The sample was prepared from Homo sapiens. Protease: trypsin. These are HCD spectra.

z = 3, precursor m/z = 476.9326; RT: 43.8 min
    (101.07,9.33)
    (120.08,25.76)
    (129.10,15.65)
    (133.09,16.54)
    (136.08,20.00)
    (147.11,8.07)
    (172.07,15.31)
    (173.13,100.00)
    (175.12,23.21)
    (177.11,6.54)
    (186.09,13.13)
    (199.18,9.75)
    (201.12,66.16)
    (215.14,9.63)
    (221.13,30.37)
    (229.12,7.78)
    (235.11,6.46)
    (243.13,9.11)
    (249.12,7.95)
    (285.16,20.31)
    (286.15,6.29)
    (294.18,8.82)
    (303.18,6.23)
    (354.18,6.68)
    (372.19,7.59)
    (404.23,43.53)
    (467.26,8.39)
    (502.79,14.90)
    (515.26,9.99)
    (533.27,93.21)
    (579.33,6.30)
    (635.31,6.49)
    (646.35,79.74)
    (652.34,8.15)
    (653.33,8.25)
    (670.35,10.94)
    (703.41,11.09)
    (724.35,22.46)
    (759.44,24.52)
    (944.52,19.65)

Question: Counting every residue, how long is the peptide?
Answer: Peptide length = 13 residues.

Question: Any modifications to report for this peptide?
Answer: Modifications to report: none.

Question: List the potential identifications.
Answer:
* SINGLGQILETQR [99%]

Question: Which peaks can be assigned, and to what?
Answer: 175.12 y1+ +R; 303.18 y2+ +Q; 404.23 y3+ +T; 533.27 y4+ +E; 646.35 y5+ +L; 759.44 y6+ +I; 944.52 y8+ +GQ; 201.12 b2+ +SI; 372.19 b4+ +NG; 670.35 b7+ +LGQ; 286.15 y2-NH3+; 515.26 y4-H2O+; 354.18 b4-H2O+; 467.26 b5-H2O+; 652.34 b7-H2O+; 653.33 b7-NH3+; 173.13 a2+; 172.07 int NG; 186.09 int GQ; 215.14 int LE-CO; 243.13 int LE; 285.16 int ING; 101.07 imm. Q

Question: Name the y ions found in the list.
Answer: y1, y2, y3, y4, y5, y6 and y8.

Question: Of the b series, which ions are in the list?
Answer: b2, b4 and b7.

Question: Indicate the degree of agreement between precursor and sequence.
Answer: +1.9 ppm, based on a calculated m/z of 476.9317.